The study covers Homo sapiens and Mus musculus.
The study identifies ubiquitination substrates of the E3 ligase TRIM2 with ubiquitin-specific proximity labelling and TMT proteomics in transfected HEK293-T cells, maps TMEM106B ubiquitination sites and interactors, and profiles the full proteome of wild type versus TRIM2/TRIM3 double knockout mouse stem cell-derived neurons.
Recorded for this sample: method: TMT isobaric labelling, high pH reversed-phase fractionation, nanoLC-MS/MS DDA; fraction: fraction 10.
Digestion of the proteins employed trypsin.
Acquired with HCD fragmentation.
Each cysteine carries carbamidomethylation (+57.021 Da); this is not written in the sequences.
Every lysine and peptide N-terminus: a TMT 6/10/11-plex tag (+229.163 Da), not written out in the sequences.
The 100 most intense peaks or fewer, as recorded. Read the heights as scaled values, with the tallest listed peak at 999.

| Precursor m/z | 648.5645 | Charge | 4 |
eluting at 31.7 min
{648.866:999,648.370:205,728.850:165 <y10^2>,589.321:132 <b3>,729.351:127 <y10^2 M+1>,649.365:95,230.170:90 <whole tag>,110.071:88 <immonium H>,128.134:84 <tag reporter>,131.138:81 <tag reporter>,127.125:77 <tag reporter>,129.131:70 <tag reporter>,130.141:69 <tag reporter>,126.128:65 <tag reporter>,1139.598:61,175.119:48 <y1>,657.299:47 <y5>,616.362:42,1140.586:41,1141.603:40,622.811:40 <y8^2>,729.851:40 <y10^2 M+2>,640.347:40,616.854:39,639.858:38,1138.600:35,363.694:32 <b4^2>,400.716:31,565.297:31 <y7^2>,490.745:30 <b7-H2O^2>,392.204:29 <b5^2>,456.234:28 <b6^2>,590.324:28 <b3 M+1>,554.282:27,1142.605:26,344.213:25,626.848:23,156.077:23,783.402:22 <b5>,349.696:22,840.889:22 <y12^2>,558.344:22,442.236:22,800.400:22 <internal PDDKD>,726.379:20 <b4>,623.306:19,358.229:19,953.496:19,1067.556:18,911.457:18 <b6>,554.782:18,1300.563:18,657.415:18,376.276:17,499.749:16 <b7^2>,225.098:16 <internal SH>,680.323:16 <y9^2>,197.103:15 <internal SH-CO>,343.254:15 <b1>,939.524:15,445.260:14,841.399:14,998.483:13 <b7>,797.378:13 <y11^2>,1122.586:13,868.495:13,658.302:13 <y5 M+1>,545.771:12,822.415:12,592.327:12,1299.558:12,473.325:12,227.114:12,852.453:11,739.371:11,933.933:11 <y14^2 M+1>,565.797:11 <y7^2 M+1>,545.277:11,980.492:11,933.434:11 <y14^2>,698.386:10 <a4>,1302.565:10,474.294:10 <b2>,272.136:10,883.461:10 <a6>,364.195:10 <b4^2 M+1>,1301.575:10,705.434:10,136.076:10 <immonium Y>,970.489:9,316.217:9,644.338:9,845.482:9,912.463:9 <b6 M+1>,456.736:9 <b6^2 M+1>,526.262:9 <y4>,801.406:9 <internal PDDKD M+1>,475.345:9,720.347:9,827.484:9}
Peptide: LMDHGQSHPDDKDMYSTR (secure)
Chemical formula: C103[13C]8H173N29[15N]2O36S2 | Precursor error: -0.8 ppm | Share of listed intensity explained: 43% | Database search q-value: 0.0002 | Species: Mus musculus | Precursor neutral mass: 2590.229 Da | Order taken from the database: K12-D13, Y15-T17
Likely co-fragmented peptide: NTIVTSYNR, 2+, precursor 648.86. Ions: b2 445.260, b3 558.344, b4 657.415, y6 739.371, y7 852.453